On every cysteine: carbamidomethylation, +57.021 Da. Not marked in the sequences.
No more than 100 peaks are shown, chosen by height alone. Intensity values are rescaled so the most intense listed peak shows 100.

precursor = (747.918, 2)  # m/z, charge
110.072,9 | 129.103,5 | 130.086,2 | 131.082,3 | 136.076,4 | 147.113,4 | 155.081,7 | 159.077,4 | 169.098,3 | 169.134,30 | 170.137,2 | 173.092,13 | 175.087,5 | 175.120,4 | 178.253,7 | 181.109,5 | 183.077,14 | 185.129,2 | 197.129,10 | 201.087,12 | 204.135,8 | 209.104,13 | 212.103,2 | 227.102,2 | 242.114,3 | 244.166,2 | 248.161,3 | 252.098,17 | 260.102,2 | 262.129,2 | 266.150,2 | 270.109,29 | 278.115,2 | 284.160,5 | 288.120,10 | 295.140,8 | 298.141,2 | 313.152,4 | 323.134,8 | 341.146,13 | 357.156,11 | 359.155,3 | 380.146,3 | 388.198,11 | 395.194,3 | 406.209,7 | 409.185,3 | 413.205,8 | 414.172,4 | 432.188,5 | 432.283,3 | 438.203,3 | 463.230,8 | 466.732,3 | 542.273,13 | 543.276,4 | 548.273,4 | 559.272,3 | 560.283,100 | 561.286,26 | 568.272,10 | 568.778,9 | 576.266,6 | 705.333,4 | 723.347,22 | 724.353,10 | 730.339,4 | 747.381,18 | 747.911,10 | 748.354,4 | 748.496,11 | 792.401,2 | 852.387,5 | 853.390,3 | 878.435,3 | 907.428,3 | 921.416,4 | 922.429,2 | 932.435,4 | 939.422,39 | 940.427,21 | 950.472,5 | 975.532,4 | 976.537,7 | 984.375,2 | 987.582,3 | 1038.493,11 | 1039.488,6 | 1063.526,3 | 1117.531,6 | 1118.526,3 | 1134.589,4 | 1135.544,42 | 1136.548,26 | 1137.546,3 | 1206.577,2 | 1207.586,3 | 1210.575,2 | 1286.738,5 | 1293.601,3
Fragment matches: imm(H) 110.072, y1-H2O 129.103, y1-NH3 130.086, y1 147.113, a2 181.109, b2 209.104, y2 248.161, b3-H2O 262.129, b4 409.185, y4 432.283, b10-H2O++ 466.732, b8 792.401, b10 950.472, y10 987.582, b12 1134.589, y13 1286.738
Rank 1: HAAEVNGLTGIALTK (high, 90%)
Mods: none
Chemical formula: C65H111N19O21
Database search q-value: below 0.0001
Order taken from the database: H1-A2, A3-E4, N6-L8, T9-G10

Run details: The sample derives from Moorella thermoacetica ATCC 39073. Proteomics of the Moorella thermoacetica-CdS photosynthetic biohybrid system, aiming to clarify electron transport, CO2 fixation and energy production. Experimental condition: strain: ATCC 39073. Peptides were produced with trypsin as the protease. Which instrument and fragmentation? Orbitrap Fusion Lumos and HCD.